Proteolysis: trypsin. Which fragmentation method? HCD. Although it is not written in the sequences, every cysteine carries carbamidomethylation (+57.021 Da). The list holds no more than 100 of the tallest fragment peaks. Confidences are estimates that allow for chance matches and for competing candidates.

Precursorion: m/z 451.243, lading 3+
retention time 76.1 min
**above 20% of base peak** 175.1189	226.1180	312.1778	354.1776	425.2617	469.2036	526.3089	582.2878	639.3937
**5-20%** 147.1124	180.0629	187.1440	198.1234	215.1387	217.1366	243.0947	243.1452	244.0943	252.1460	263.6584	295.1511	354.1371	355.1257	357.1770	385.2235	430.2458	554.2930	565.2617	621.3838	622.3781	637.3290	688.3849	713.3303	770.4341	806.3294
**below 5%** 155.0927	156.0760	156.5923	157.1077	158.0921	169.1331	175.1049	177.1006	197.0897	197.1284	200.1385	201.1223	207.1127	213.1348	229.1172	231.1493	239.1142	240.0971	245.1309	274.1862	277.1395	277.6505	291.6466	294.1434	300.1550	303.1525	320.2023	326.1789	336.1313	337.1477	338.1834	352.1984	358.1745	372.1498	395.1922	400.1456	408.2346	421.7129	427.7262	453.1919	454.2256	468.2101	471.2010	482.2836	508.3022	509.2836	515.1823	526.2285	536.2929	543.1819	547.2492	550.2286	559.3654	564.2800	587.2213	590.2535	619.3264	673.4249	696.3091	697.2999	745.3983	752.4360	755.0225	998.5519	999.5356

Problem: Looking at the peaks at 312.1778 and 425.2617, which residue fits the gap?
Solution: Spacing 113.0839 -> leucine or isoleucine (L/I), residue mass 113.0841.

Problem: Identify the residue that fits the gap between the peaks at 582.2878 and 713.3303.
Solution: Subtraction gives 131.0425, which matches the residue mass of methionine (M) (131.0405).

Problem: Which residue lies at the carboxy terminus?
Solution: Arginine (R).

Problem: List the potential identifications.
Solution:
* PQQDLMLTIHR | 0.99

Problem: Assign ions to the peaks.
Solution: 175.1189 is y1 | 312.1778 is y2 | 156.5923 is y2++ | 425.2617 is y3 | 213.1348 is y3++ | 526.3089 is y4 | 263.6584 is y4++ | 639.3937 is y5 | 320.2023 is y5++ | 770.4341 is y6 | 998.5519 is y8 | 226.1180 is b2 | 354.1776 is b3 | 469.2036 is b4 | 582.2878 is b5 | 713.3303 is b6 | 157.1077 is y1-H2O | 158.0921 is y1-NH3 | 295.1511 is y2-NH3 | 408.2346 is y3-NH3 | 508.3022 is y4-H2O | 509.2836 is y4-NH3 | 621.3838 is y5-H2O | 619.3264 is y10-NH3++ | 337.1477 is b3-NH3 | 564.2800 is b5-H2O | 565.2617 is b5-NH3 | 696.3091 is b6-NH3 | 198.1234 is a2 | 326.1789 is a3 | 554.2930 is a5 | 187.1440 is internal LT-CO | 197.1284 is internal LT-H2O | 201.1223 is internal DL-CO | 215.1387 is internal LT | 217.1366 is internal LM-CO | 229.1172 is internal DL | 244.0943 is internal QD | 245.1309 is internal LM | 352.1984 is internal TIH | 357.1770 is internal QDL | 372.1498 is internal QQD

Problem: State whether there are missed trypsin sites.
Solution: Missed cleavages: none.

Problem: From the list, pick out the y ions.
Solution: y1, y2, y3, y4, y5, y6 and y8.

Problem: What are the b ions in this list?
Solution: b2, b3, b4, b5 and b6.

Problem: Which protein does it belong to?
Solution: Aconitate hydratase (acnA, Q6MIH9, Bdellovibrio bacteriovorus), residues 847 to 857.